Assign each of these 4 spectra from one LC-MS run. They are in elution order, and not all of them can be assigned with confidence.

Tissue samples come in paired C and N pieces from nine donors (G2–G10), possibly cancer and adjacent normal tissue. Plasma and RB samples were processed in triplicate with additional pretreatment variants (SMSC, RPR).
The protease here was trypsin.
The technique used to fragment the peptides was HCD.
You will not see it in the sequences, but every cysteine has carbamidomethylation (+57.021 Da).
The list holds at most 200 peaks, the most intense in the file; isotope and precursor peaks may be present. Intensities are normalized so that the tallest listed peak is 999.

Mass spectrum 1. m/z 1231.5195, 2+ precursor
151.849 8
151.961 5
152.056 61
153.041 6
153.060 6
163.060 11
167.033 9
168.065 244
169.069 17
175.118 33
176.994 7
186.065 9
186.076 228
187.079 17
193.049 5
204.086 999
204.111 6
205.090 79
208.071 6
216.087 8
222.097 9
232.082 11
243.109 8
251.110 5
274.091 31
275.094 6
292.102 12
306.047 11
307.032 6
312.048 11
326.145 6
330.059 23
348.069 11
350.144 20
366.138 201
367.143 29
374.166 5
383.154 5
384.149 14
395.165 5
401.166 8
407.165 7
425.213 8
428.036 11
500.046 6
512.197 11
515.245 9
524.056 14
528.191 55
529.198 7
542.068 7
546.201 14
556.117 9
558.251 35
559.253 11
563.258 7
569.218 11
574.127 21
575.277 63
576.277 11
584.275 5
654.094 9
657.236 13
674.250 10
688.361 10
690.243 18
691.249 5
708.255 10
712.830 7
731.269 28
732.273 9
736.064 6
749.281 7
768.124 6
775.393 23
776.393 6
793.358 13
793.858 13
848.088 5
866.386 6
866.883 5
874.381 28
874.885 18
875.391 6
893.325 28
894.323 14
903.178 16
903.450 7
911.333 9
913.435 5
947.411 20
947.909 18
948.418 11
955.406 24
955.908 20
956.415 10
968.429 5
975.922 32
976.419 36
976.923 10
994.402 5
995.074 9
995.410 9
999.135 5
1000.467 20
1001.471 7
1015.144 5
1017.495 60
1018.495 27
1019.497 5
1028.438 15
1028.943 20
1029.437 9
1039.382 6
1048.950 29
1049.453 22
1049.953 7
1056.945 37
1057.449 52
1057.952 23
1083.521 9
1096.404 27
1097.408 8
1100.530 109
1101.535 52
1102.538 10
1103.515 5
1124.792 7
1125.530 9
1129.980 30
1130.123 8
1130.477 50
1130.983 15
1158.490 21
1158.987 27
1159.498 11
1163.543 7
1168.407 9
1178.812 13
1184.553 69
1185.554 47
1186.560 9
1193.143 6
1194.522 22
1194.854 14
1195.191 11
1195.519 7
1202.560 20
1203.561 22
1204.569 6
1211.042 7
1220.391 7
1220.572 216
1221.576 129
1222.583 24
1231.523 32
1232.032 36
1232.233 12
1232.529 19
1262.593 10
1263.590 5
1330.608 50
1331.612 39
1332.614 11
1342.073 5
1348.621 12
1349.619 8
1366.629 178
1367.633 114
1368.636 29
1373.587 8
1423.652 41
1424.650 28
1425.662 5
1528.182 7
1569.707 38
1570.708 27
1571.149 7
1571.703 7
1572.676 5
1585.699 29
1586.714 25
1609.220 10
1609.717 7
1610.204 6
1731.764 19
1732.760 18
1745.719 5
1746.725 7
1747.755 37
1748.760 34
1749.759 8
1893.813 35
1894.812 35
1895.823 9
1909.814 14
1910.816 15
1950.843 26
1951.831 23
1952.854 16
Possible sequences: {"NQSLPSSER, glycosylated (about 1445 Da of glycan, composition uncertain)": "90%"}
Assigned peaks: oxonium HexNAc 204.086, oxonium HexNAc-2H2O 168.065, oxonium HexNAc-H2O 186.076, Y1 1220.572, oxonium HexHexNAc 366.138, Y1+Fuc 1366.629, Y1 iso1 1221.576, Y1+Fuc iso1 1367.633, oxonium HexNAc iso1 205.090, y5 575.277, Y0 1017.495, oxonium Hex2HexNAc 528.191, Y2 1423.652, Y2+Fuc 1569.707, Y4 1747.755, precursor^2 iso1 1232.032, y5-NH3 558.251, Y4 iso1 1748.760, y1 175.118, precursor^2 1231.523, Y1+Fuc iso2 1368.636, oxonium HexHexNAc iso1 367.143, Y3 1585.699, Y2 iso1 1424.650, Y4^2 874.381, Y2+Fuc iso1 1570.708, Y0 iso1 1018.495, Y3 iso1 1586.714, Y1 iso2 1222.583, Y5^2 955.406, y7 775.393, Y5^2 iso1 955.908, precursor^2 iso2 1232.529, Y4^2 iso1 874.885, oxonium HexNAc-H2O iso1 187.079, oxonium HexNAc-2H2O iso1 169.069, Y5 iso1 1910.816, Y5 1909.814, Y3^2 793.358, Y3^2 iso1 793.858, y5-NH3 iso1 559.253, y5 iso1 576.277, oxonium HexHexNAcFuc 512.197, Y5^2 iso2 956.415, Y4 iso2 1749.759, int(PSSE) 401.166, Y2+Fuc iso2 1571.703, oxonium Hex2HexNAc iso1 529.198, Y4^2 iso2 875.391, y7 iso1 776.393, Y2 iso2 1425.662, Y0 iso2 1019.497

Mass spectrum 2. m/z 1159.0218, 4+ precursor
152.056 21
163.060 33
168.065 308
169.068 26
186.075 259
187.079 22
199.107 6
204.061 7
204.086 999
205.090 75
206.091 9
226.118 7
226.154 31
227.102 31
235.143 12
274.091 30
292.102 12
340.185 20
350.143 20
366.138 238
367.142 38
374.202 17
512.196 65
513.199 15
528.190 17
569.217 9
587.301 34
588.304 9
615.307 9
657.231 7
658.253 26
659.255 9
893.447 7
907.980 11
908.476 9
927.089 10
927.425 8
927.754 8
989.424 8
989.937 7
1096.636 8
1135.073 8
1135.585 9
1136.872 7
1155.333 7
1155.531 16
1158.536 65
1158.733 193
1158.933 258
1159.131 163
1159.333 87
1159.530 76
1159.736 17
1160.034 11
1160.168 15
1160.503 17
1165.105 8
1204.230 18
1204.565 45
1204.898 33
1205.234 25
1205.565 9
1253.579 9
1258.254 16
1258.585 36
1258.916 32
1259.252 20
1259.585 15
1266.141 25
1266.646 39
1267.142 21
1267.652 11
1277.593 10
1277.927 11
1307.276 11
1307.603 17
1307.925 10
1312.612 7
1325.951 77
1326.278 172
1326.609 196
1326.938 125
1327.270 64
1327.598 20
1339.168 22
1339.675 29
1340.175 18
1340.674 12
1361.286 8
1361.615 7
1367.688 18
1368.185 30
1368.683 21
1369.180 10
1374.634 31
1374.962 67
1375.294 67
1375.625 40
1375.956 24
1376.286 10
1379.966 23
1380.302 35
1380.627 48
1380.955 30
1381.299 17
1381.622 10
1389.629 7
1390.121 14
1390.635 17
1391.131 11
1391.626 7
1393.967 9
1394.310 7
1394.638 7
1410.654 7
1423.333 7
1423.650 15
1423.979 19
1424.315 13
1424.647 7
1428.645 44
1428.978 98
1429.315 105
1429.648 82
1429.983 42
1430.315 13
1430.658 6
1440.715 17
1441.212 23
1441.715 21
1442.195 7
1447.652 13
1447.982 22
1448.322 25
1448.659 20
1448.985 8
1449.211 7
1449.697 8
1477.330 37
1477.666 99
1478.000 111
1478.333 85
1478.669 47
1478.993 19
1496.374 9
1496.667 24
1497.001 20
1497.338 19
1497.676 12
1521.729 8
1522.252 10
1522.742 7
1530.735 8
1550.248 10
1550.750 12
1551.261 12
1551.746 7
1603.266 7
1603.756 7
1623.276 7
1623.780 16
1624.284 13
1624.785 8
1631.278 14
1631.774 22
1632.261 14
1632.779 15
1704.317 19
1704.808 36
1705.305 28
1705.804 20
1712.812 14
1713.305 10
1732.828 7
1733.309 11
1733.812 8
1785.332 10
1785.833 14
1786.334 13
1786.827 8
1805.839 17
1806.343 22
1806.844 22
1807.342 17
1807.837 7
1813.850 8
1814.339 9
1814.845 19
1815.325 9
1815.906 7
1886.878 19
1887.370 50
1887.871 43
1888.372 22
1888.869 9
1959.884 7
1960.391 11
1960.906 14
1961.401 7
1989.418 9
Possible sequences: no confident match

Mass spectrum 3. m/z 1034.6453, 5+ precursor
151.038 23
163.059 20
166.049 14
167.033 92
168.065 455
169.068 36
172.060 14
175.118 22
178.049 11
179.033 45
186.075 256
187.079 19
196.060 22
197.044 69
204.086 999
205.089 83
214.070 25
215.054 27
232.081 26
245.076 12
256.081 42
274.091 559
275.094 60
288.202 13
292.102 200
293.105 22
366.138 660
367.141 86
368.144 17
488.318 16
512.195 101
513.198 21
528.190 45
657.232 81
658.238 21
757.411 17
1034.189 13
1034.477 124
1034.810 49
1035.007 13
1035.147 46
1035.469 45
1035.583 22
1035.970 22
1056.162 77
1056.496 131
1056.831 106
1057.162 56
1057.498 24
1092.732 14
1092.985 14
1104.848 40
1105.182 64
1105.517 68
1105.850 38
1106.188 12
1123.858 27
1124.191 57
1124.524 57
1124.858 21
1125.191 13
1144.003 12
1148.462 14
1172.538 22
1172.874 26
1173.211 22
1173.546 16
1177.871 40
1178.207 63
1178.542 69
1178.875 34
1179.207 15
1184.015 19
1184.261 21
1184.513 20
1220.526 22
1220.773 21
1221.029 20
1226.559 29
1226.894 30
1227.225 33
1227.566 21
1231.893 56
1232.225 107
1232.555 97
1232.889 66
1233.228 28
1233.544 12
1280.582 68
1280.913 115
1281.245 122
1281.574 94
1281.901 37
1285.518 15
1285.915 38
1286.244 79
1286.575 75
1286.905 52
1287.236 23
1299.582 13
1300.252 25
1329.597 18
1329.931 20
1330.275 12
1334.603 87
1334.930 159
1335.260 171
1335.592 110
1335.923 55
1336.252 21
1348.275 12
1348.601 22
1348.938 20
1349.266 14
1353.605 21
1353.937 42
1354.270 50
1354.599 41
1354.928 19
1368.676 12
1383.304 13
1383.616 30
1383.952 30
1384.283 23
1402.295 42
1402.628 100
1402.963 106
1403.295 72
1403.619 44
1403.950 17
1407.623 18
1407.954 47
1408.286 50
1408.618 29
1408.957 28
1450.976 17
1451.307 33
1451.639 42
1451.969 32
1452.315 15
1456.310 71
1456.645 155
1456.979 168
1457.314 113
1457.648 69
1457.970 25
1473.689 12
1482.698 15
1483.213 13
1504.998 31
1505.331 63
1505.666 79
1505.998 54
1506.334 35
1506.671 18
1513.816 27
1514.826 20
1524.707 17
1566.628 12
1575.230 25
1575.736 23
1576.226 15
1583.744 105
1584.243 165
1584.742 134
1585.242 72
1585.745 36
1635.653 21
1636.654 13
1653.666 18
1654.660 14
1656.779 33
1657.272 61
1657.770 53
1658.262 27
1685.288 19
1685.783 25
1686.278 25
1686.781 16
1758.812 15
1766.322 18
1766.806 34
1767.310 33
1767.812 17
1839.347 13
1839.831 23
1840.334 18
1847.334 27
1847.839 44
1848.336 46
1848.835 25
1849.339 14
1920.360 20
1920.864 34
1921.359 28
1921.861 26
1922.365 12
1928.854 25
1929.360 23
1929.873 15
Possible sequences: {"DEGTYTCALHHSGHSPPISSQNVTVLR plus an N-glycan near 2206 Da; its composition is open": "90%"}
Assigned peaks: oxonium HexNAc 204.086, oxonium HexHexNAc 366.138, oxonium NeuAc-H2O 274.091, oxonium HexNAc-2H2O 168.065, oxonium HexNAc-H2O 186.075, oxonium NeuAc 292.102, Y1^2 iso1 1584.243, Y1^2 iso2 1584.742, Y1^3 iso1 1056.496, Y4^3 iso1 1232.225, Y1^3 iso2 1056.831, Y1^2 1583.744, oxonium HexHexNAcFuc 512.195, Y4^3 iso2 1232.555, oxonium HexHexNAc iso1 367.141, oxonium HexNAc iso1 205.089, oxonium HexHexNAcNeuAc 657.232, Y5^3 iso1 1286.244, Y1^3 1056.162, Y5^3 iso2 1286.575, Y1^2 iso3 1585.242, Y3^3 iso2 1178.542, Y1+Fuc^3 iso2 1105.517, Y4^3 iso3 1232.889, Y1+Fuc^3 iso1 1105.182, Y3^3 iso1 1178.207, Y1+Fuc^2 iso1 1657.272, oxonium NeuAc-H2O iso1 275.094, Y2^3 iso1 1124.191, Y2^3 iso2 1124.524, Y4^3 1231.893, Y1^3 iso3 1057.162, Y1+Fuc^2 iso2 1657.770, Y5^3 iso3 1286.905, Y4^2 iso2 1848.336, oxonium Hex2HexNAc 528.190, Y4^2 iso1 1847.839, Y3^3 1177.871, Y1+Fuc^3 1104.848, Y1+Fuc^3 iso3 1105.850, Y5^3 1285.915, oxonium HexNAc-2H2O iso1 169.068, Y3^3 iso3 1178.875, Y1+Fuc^2 1656.779, Y2^3 1123.858, Y1+Fuc^2 iso3 1658.262, Y4^2 1847.334, Y2+Fuc^3 iso1 1172.874, Y2^2 iso1 1685.783, Y2^2 iso2 1686.278, Y4^2 iso3 1848.835, y1 175.118, oxonium NeuAc iso1 293.105, Y2+Fuc^3 1172.538, Y2+Fuc^3 iso2 1173.211, oxonium HexHexNAcFuc iso1 513.198, b15-H2O 1635.653, oxonium HexHexNAcNeuAc iso1 658.238, Y2^3 iso3 1124.858, Y2^2 1685.288, oxonium HexNAc-H2O iso1 187.079, b15 1653.666, b25-H2O^2 1329.597, oxonium HexHexNAc iso2 368.144, Y2+Fuc^3 iso3 1173.546, Y2^2 iso3 1686.781, y4 488.318, b11 1285.518, b15 iso1 1654.660, b10 1148.462, b15-H2O iso1 1636.654, y2 288.202, b2 245.076, b14 1566.628

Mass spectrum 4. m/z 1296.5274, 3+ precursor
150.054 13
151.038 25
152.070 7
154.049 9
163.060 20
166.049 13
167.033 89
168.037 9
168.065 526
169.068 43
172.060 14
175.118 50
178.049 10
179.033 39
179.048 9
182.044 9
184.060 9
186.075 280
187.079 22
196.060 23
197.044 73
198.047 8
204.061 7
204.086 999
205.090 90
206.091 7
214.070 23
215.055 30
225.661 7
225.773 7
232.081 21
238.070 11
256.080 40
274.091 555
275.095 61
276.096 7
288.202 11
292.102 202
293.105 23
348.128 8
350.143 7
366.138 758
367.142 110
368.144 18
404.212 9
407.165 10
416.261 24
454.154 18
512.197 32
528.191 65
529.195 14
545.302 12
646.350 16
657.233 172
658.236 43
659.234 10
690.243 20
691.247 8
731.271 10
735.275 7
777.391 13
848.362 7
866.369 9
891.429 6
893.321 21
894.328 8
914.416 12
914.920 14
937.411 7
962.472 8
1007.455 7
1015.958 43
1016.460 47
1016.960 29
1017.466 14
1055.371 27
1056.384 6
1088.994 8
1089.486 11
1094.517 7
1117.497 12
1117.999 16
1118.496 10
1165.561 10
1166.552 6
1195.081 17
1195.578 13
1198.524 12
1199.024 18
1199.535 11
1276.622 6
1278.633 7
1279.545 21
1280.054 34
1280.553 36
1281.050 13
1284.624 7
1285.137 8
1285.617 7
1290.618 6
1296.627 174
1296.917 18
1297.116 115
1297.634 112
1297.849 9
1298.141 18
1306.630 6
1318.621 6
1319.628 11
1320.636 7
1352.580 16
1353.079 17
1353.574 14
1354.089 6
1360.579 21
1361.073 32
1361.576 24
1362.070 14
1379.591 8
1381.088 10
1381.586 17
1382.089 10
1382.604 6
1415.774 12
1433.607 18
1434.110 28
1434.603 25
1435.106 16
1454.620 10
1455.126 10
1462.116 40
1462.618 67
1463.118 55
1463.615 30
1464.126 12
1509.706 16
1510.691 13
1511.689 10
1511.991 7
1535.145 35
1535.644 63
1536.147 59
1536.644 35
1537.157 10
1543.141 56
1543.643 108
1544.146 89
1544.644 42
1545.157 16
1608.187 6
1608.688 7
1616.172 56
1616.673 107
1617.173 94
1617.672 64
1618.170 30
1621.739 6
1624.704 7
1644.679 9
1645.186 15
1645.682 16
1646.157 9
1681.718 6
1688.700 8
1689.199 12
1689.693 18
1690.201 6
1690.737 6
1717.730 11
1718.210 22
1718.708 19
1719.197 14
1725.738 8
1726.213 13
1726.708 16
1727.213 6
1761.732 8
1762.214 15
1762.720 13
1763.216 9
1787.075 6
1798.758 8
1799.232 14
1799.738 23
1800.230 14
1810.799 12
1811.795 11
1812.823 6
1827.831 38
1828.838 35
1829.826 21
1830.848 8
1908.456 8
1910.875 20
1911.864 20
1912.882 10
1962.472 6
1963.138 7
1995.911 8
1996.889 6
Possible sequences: {"GTFTDCALAN[+2059.7349]MTEQIR": "90%"}
Formula: C154H251N27O84S2 | Share of listed intensity explained: 60% | Cleavages seen: 6 of 15 | Order taken from the database: G1-N10
Assigned peaks: oxonium HexNAc 204.086, oxonium HexHexNAc 366.138, oxonium NeuAc-H2O 274.091, oxonium HexNAc-2H2O 168.065, oxonium HexNAc-H2O 186.075, oxonium NeuAc 292.102, oxonium HexHexNAcNeuAc 657.233, oxonium HexHexNAc iso1 367.142, oxonium HexNAc iso1 205.090, oxonium Hex2HexNAc 528.191, oxonium NeuAc-H2O iso1 275.095, y1 175.118, Y1^2 iso1 1016.460, Y1^2 1015.958, oxonium HexHexNAcNeuAc iso1 658.236, oxonium HexNAc-2H2O iso1 169.068, Y0 1827.831, Y4^2 iso2 1280.553, Y0 iso1 1828.838, Y4^2 iso1 1280.054, Y5^2 iso1 1361.073, oxonium HexHexNAcFuc 512.197, Y1^2 iso2 1016.960, y3 416.261, Y5^2 iso2 1361.576, oxonium NeuAc iso1 293.105, oxonium HexNAc-H2O iso1 187.079, Y4^2 1279.545, Y5^2 1360.579, Y0 iso2 1829.826, oxonium HexHexNAc iso2 368.144, Y3^2 iso1 1199.024, y5 646.350, Y2^2 iso1 1117.999, Y0^2 iso1 914.920, Y5^2 iso3 1362.070, oxonium Hex2HexNAc iso1 529.195, Y1^2 iso3 1017.466, Y4^2 iso3 1281.050, y6 777.391, y4 545.302, Y0^2 914.416, Y2^2 1117.497, Y3^2 1198.524, y2 288.202, Y3^2 iso2 1199.535, oxonium HexHexNAcNeuAc iso2 659.234, Y2^2 iso2 1118.496, oxonium HexNAc iso2 206.091, oxonium NeuAc-H2O iso2 276.096